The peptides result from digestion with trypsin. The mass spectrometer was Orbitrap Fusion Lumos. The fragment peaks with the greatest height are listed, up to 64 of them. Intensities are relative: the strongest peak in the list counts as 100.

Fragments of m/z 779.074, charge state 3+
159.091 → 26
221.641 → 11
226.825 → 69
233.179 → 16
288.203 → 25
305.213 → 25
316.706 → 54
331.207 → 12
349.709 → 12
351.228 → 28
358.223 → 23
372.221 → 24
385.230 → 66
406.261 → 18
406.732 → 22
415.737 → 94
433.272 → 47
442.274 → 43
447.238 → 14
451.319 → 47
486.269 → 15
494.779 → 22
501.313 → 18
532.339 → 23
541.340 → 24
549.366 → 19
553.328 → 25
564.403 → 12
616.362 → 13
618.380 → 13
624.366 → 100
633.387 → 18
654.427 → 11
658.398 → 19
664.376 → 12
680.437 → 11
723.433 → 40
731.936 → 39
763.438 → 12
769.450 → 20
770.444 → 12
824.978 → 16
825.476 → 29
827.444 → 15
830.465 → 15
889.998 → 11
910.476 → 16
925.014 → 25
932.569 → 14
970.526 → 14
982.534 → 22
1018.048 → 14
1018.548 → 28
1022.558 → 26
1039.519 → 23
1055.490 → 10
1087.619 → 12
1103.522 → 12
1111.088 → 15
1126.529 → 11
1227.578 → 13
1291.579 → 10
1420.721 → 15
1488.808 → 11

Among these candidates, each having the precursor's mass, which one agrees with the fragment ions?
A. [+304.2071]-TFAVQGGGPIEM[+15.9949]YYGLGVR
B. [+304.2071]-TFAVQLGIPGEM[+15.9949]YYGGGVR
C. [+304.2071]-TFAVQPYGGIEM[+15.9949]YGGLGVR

Which one? A, [+304.2071]-TFAVQGGGPIEM[+15.9949]YYGLGVR. Compare the matched b and y ions: 10 for A, 5 for B and 6 for C.

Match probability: 99%
Matched peaks: {"intact tag": 305.213, "y3": 331.207, "b1": 406.261, "y5": 501.313, "b2": 553.328, "b3": 624.366, "y6": 664.376, "b4": 723.433, "y7": 827.444, "y8-64": 910.476, "b8": 1022.558, "y9-64": 1039.519, "y9": 1103.522, "y14-64": 1420.721}